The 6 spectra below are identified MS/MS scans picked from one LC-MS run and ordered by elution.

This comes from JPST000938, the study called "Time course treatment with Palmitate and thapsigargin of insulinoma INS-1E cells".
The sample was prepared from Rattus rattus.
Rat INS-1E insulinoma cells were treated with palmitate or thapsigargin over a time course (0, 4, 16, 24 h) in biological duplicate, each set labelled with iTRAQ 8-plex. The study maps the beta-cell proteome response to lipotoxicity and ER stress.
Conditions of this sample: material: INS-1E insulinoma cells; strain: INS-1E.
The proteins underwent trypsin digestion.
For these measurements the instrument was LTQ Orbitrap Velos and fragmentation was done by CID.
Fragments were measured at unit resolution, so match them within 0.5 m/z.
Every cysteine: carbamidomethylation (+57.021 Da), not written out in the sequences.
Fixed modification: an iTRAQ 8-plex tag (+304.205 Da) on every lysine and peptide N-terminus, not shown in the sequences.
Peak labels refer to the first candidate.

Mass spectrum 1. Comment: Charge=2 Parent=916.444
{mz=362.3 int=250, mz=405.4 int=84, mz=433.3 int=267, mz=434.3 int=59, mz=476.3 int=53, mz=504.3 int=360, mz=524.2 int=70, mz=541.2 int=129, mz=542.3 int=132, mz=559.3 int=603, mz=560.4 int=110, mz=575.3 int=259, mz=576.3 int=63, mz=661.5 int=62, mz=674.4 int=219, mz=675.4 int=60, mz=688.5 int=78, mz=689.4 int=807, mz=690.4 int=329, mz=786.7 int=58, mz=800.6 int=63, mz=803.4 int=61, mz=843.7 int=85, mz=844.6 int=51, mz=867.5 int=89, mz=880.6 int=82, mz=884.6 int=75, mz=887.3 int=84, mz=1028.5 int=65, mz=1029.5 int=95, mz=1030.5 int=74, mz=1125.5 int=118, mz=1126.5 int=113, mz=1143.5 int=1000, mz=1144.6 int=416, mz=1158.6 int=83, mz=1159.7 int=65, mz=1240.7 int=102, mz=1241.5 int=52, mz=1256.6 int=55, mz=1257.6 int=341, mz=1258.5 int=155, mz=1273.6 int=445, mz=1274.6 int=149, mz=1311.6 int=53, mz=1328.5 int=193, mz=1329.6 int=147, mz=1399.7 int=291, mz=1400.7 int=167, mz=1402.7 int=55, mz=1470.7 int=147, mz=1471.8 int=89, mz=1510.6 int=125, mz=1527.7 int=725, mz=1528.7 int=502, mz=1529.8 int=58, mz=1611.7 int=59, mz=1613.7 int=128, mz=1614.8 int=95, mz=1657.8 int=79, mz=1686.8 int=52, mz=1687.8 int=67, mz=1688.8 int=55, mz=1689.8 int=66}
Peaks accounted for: b(1) = 362.3, a(2) = 405.4, b(2) = 433.3, b(2) M+1 = 434.3, a(3) = 476.3, b(3) = 504.3, y(8)^2 = 524.2, y(4)-H2O = 541.2, y(4)-NH3 = 542.3, y(4) = 559.3, y(4) M+1 = 560.4, b(4) = 575.3, b(4) M+1 = 576.3, a(5) = 661.5, y(5) = 674.4, y(5) M+1 = 675.4, b(5) = 689.4, b(5) M+1 = 690.4, y(6) = 803.4, y(8)-H2O = 1028.5, b(8) = 1029.5, b(8) M+1 = 1030.5, y(9)-H2O = 1125.5, y(9) = 1143.5, y(9) M+1 = 1144.6, b(9) = 1158.6, b(9) M+1 = 1159.7, b(10)-NH3 = 1256.6, y(10) = 1257.6, y(10) M+1 = 1258.5, b(10) = 1273.6, b(10) M+1 = 1274.6, y(11)-NH3 = 1311.6, y(11) = 1328.5, y(11) M+1 = 1329.6, y(12) = 1399.7, y(12) M+1 = 1400.7, y(13) = 1470.7, y(13) M+1 = 1471.8, b(12) = 1529.8, b(13) = 1657.8
Plausible peptides: {"GAAANPENEDQQQR": 0.99}
Mods: only the fixed ones
Calculated mass: 1830.8763 Da
Bonds covered: 11 of 13
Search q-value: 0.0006
Order not fixed by the main ion series: E7-N8

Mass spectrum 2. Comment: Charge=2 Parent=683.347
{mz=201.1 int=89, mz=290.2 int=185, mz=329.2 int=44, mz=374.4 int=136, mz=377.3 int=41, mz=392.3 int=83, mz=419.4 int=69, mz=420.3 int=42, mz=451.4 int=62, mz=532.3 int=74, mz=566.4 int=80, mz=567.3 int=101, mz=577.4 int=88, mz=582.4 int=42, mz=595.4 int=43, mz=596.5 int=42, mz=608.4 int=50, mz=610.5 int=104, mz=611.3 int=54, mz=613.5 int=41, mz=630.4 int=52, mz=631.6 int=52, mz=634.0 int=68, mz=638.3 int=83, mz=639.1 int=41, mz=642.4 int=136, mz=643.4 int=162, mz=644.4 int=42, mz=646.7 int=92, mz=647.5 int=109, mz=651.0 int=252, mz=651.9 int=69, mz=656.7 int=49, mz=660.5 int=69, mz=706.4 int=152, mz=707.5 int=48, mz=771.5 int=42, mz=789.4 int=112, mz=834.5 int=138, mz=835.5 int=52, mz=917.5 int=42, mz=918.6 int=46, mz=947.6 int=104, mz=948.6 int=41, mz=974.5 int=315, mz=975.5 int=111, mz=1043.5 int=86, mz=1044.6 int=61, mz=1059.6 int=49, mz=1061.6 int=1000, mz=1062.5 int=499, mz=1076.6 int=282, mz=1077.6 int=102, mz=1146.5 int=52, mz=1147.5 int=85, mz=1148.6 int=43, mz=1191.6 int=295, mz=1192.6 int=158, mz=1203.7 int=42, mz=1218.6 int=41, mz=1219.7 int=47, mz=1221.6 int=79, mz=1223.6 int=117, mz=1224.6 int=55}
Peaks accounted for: y(2) = 290.2, b(1) = 392.3, y(3) = 419.4, y(4) = 532.3, b(3) = 577.4, y(5)-H2O = 642.4, y(5)-NH3 = 643.4, y(5)-NH3 M+1 = 644.4, y(5) = 660.5, b(4) = 706.4, b(4) M+1 = 707.5, y(6)-H2O = 771.5, y(6) = 789.4, b(5) = 834.5, b(5) M+1 = 835.5, y(7) = 917.5, b(6) = 947.6, b(6) M+1 = 948.6, y(8) = 974.5, y(8) M+1 = 975.5, b(7)-NH3 = 1059.6, b(7) = 1076.6, b(7) M+1 = 1077.6, b(8) = 1191.6, b(8) M+1 = 1192.6
Plausible peptides: {"SGQEQIEDR": 0.99}
Mods: only the fixed ones
Calculated mass: 1364.6839 Da
Bonds covered: 8 of 8
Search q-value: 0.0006
Order not fixed by the main ion series: none

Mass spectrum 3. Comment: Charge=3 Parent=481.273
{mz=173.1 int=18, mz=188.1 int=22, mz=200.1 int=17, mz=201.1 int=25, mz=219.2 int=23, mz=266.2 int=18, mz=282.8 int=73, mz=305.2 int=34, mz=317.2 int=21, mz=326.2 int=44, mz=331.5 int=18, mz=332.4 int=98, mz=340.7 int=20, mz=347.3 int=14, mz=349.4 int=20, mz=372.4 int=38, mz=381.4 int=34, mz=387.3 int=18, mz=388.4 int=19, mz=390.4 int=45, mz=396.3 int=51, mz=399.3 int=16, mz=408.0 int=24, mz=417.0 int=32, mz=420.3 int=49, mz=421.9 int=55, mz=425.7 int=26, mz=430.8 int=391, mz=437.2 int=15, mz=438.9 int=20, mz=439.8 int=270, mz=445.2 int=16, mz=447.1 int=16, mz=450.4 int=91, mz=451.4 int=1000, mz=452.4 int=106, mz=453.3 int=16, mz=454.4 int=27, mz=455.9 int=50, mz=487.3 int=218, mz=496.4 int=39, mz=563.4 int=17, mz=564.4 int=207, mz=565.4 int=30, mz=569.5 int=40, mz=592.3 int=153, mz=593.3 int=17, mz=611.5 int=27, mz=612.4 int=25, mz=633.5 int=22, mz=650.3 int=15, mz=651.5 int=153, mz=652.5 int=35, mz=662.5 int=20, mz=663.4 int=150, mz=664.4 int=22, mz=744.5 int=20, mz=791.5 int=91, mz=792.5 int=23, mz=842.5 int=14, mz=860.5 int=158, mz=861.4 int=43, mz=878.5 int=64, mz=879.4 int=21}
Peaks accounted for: y(2)^2 = 282.8, b(4)^2 = 332.4, y(4)^2 = 390.4, b(5)^2 = 396.3, b(1) = 420.3, b(6)-H2O^2 = 430.8, b(6)^2 = 439.8, y(1) = 451.4, y(1) M+1 = 452.4, b(7)-H2O^2 = 487.3, b(7)^2 = 496.4, y(2) = 564.4, y(2) M+1 = 565.4, b(3) = 592.3, b(3) M+1 = 593.3, y(3)-H2O = 633.5, y(3) = 651.5, y(3) M+1 = 652.5, b(4) = 663.4, b(4) M+1 = 664.4, b(5) = 791.5, b(5) M+1 = 792.5, b(6)-H2O = 860.5, b(6) = 878.5, b(6) M+1 = 879.4
Plausible peptides: {"DGDAQSLK": 0.99}
Mods: only the fixed ones
Calculated mass: 1440.8034 Da
Bonds covered: 6 of 7
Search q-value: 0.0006
Order not fixed by the main ion series: G2-D3

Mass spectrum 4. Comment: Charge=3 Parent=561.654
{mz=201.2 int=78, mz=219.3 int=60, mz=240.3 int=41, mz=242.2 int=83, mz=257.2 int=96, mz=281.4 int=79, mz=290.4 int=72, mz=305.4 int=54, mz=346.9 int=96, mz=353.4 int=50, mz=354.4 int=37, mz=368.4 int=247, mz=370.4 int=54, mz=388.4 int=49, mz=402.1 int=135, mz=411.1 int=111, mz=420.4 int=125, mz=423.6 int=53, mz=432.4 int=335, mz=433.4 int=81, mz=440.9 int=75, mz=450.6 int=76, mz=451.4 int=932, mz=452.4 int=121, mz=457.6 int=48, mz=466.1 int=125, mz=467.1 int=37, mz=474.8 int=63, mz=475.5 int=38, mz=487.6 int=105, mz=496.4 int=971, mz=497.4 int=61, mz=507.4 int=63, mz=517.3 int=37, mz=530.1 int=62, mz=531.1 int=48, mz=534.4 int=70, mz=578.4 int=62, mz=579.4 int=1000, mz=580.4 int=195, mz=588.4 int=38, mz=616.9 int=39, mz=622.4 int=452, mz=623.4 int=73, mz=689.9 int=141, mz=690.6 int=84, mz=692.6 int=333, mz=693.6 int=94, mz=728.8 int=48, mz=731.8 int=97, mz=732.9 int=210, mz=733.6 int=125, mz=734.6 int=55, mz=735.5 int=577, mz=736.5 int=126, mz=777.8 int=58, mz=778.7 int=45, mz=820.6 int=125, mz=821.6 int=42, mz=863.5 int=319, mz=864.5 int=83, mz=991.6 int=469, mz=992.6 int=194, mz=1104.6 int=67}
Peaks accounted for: y(2)^2 = 290.4, y(3)^2 = 346.9, b(4)^2 = 368.4, y(4)^2 = 411.1, b(1) = 420.4, b(5)^2 = 432.4, y(1) = 451.4, y(1) M+1 = 452.4, y(5)^2 = 474.8, b(6)-H2O^2 = 487.6, b(6)^2 = 496.4, b(2) = 507.4, y(2) = 579.4, y(2) M+1 = 580.4, b(8)^2 = 616.9, b(3) = 622.4, b(3) M+1 = 623.4, y(3) = 692.6, y(3) M+1 = 693.6, b(4) = 735.5, b(4) M+1 = 736.5, y(4) = 820.6, y(4) M+1 = 821.6, b(5) = 863.5, b(5) M+1 = 864.5, b(6) = 991.6, b(6) M+1 = 992.6, b(7) = 1104.6
Plausible peptides: {"DSDIQQLQK": 0.99}
Mods: only the fixed ones
Calculated mass: 1681.9460 Da
Bonds covered: 8 of 8
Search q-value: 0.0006
Order not fixed by the main ion series: none

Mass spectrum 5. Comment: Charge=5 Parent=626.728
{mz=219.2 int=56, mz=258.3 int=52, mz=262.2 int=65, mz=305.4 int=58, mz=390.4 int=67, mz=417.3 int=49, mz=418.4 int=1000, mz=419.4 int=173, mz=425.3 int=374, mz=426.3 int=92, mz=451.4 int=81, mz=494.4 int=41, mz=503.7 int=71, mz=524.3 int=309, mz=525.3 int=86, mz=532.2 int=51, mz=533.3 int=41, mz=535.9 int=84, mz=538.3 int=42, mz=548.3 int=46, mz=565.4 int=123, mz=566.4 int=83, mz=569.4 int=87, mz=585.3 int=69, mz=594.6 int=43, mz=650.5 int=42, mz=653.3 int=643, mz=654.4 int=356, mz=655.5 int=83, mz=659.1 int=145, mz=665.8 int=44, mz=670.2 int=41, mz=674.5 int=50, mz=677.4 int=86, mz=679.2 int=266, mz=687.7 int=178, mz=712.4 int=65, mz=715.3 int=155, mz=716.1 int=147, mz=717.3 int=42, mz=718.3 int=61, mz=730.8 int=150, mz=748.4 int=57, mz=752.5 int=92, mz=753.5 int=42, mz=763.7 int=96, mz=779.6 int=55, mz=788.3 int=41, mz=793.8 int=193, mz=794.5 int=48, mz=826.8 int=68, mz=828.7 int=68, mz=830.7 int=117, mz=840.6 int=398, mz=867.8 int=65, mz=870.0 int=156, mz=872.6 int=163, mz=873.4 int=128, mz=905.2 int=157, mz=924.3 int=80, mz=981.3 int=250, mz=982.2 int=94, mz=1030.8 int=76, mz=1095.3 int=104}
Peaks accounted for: y(2) = 262.2, a(1) = 390.4, b(1) = 418.4, b(1) M+1 = 419.4, y(3) = 425.3, y(3) M+1 = 426.3, y(4) = 524.3, y(4) M+1 = 525.3, b(3)-H2O = 594.6, y(5) = 653.3, y(5) M+1 = 654.4, y(6) = 752.5, y(6) M+1 = 753.5, y(13)^2 = 763.7, y(20)^3 = 872.6, y(21)^3 = 905.2, b(11)^2 = 924.3
Plausible peptides: {"LPPPADYNKEITEGDEVEVYSR": 0.90}
Mods: only the fixed ones
Calculated mass: 3128.6127 Da
Bonds covered: 9 of 21
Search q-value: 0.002
Order not fixed by the main ion series: P3-K9, E10-I11, T12-E16, S21-R22

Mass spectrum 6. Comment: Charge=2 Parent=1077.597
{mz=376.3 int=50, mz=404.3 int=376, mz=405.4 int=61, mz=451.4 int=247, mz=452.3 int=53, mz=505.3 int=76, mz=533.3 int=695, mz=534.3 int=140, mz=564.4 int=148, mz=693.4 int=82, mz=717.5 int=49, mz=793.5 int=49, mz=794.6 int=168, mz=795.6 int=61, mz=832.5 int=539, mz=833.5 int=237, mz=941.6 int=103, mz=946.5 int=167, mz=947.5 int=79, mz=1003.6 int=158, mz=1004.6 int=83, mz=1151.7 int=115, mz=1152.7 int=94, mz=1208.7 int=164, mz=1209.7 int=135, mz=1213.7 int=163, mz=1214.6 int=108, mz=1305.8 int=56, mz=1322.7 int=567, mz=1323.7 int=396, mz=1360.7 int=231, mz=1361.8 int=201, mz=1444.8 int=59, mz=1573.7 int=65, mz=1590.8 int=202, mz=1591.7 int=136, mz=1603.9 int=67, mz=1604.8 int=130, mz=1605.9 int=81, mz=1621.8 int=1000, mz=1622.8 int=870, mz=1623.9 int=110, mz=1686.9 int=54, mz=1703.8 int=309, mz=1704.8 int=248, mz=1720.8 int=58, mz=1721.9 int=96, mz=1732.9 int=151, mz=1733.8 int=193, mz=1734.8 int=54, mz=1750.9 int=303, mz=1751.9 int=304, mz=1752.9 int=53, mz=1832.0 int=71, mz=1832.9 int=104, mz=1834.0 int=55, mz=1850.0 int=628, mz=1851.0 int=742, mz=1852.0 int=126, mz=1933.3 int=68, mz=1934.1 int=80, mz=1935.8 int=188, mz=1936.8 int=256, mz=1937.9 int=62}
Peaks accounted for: a(1) = 376.3, b(1) = 404.3, b(1) M+1 = 405.4, y(1) = 451.4, y(1) M+1 = 452.3, a(2) = 505.3, b(2) = 533.3, b(2) M+1 = 534.3, y(2) = 564.4, y(3) = 693.4, b(4) = 717.5, y(4) = 794.6, y(4) M+1 = 795.6, b(5) = 832.5, b(5) M+1 = 833.5, y(5) = 941.6, b(6) = 946.5, b(6) M+1 = 947.5, b(7) = 1003.6, b(7) M+1 = 1004.6, y(7) = 1151.7, y(7) M+1 = 1152.7, y(8) = 1208.7, y(8) M+1 = 1209.7, b(9) = 1213.7, b(9) M+1 = 1214.6, y(9)-NH3 = 1305.8, y(9) = 1322.7, y(9) M+1 = 1323.7, b(10) = 1360.7, b(10) M+1 = 1361.8, b(11)-NH3 = 1444.8, b(12)-NH3 = 1573.7, b(12) = 1590.8, b(12) M+1 = 1591.7, y(12)-H2O = 1603.9, y(12)-NH3 = 1604.8, y(12)-NH3 M+1 = 1605.9, y(12) = 1621.8, y(12) M+1 = 1622.8, b(13)-NH3 = 1686.9, b(13) = 1703.8, b(13) M+1 = 1704.8, y(13)-H2O = 1732.9, y(13)-NH3 = 1733.8, y(13)-NH3 M+1 = 1734.8, y(13) = 1750.9, y(13) M+1 = 1751.9
Plausible peptides: {"VEPSDNGPLFTELK": 0.99}
Mods: only the fixed ones
Calculated mass: 2153.1830 Da
Bonds covered: 11 of 13
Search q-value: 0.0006
Order not fixed by the main ion series: P3-S4, P8-L9